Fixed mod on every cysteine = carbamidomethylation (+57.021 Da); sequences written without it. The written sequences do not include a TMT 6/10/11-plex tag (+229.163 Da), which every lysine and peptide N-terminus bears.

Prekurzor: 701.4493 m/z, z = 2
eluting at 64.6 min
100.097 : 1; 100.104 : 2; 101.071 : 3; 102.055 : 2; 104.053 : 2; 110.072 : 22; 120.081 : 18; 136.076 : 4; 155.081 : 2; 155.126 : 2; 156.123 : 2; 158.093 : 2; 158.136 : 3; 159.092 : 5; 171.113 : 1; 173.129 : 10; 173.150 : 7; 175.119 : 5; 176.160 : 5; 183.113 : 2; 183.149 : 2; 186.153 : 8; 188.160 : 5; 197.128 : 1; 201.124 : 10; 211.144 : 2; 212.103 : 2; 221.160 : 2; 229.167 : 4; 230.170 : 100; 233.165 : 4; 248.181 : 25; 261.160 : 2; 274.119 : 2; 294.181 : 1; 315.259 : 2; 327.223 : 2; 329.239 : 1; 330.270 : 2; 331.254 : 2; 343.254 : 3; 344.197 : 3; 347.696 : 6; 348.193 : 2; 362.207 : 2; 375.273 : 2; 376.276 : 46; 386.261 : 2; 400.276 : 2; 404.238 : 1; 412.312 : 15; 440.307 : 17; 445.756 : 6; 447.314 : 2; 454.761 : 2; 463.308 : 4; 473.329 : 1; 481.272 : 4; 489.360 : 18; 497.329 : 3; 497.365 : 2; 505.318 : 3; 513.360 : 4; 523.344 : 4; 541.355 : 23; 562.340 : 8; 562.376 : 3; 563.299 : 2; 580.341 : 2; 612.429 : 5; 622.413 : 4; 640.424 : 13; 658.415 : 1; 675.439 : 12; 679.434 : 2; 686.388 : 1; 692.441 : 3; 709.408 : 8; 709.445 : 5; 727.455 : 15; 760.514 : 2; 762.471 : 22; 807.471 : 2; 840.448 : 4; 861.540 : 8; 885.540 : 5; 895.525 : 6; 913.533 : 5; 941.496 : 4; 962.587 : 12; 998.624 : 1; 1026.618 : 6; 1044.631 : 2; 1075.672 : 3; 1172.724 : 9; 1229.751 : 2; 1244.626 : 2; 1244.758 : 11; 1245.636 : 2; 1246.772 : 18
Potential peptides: {"PITVSWLK": "very strong"}
Molecular formula: C62[13C]8H114N12[15N]2O15
Precursor mass error: +3.1 ppm
Bonds covered: 7 of 7
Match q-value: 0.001
Organism: Mus musculus
Precursor neutral mass: 1400.884 Da
Residues whose order the peaks leave open: none
Peaks accounted for: 159.092 [imm(W)] | 230.170 [whole tag] | 327.223 [b1] | 376.276 [y1] | 412.312 [a2] | 440.307 [b2] | 489.360 [y2] | 513.360 [a3] | 523.344 [b3-18] | 541.355 [b3] | 612.429 [a4] | 622.413 [b4-18] | 640.424 [b4] | 658.415 [y3-17] | 675.439 [y3] | 692.441 [parent-18^2] | 709.445 [b5-18] | 727.455 [b5] | 762.471 [y4] | 861.540 [y5] | 885.540 [a6] | 895.525 [b6-18] | 913.533 [b6] | 962.587 [y6] | 998.624 [a7] | 1026.618 [b7] | 1075.672 [y7]

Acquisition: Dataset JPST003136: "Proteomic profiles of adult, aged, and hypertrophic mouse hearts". The sample was obtained from Mus musculus. Digestion was done with trypsin. Fragmentation was carried out by HCD, with Q Exactive as the instrument.